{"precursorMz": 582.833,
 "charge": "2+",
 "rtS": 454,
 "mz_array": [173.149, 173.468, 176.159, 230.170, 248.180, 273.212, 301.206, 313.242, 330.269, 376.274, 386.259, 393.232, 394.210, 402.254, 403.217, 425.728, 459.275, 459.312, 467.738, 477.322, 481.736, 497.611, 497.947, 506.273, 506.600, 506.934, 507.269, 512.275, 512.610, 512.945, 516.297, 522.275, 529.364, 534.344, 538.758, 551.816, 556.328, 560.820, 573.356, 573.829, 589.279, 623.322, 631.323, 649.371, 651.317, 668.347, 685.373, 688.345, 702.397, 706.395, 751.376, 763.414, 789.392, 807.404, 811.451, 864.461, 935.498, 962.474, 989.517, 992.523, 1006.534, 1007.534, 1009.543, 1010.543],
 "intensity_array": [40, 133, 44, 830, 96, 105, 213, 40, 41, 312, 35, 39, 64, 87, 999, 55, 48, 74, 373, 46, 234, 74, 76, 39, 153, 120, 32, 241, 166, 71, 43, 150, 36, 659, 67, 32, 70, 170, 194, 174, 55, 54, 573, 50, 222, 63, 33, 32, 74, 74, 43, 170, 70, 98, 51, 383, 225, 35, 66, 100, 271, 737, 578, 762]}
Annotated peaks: 376.274 (y1), 477.322 (y2), 534.344 (y3), 649.371 (y4), 706.395 (y5), 763.414 (y6), 864.461 (y7), 301.206 (b1), 402.254 (b2), 459.275 (b3), 516.297 (b4), 631.323 (b5), 688.345 (b6), 789.392 (b7), 459.312 (y2-H2O), 273.212 (a1), 573.829 (precursor-H2O++), 230.170 (whole tag)
Proposed sequence: [+229.1629]-ATGGN[+0.9840]GTK[+229.1629] 99%
Mods: a TMT 6/10/11-plex tag on the N-terminus, deamidation on N5 and a TMT 6/10/11-plex tag on K8
Theoretical neutral mass: 1163.6552 Da
Explained intensity: 35%
Protein's organism: Chaetomium thermophilum
Measured neutral mass: 1163.651 Da

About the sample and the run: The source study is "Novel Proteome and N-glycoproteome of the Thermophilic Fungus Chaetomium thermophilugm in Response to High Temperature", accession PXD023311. Organism(s): Thermochaetoides thermophila. The sample: strain: CGMCC 3.17990; material: mycelium; medium: CCM medium; time: 3 days growth; temperature: 30, 50 and 55 °C mixed in one TMT set; fraction: 12. Digestion of the proteins employed trypsin. Fragment spectra were generated by HCD and measured on Q Exactive Plus.